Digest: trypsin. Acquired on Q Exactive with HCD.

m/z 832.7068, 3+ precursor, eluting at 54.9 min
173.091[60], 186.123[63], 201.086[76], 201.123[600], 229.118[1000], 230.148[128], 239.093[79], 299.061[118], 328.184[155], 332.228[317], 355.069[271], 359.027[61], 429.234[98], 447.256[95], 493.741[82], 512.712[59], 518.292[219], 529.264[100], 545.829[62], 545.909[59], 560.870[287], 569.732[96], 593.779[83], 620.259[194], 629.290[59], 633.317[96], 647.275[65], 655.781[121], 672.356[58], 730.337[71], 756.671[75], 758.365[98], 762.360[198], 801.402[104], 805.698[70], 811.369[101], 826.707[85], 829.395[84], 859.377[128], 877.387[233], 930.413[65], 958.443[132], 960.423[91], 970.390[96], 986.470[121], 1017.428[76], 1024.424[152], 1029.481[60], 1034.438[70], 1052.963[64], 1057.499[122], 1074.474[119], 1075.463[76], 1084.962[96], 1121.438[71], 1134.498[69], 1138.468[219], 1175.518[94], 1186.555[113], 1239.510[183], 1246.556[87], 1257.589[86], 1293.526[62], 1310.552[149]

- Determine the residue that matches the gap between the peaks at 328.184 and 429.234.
  The spacing of 101.050 matches threonine (T), whose residue mass is 101.048.

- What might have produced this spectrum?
  VEVTKDEGQAEATNM(ox)DEDADGKK
Probability correct: 0.99
Lower-ranked matches: none found

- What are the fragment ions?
  int AT	173.091
int GK	186.123
int AE	201.086
a2	201.123
b2	229.118
int TK	230.148
b3	328.184
y3	332.228
b4	429.234
y4	447.256
b9^2+	493.741
y9^2+	512.712
y5	518.292
b10^2+	529.264
y10^2+	569.732
b11^2+	593.779
y11^2+	620.259
b12^2+	629.290
y6	633.317
y12^2+	655.781
b6	672.356
y21^3+	756.671
y7	762.360
b7	801.402
parent-CH4SO^3+	811.369
parent-H2O^3+	826.707
y8-H2O	859.377
y8	877.387
y9-CH4SO	960.423
y18^2+	970.390
b9	986.470
y9	1024.424
y19^2+	1034.438
y20-CH4SO^2+	1052.963
b10	1057.499
y20^2+	1084.962
y10-NH3	1121.438
y21^2+	1134.498
y10	1138.468
y11-CH4SO	1175.518
b11	1186.555
y11	1239.510
y12-CH4SO	1246.556
b12	1257.589
y12-NH3	1293.526
y12	1310.552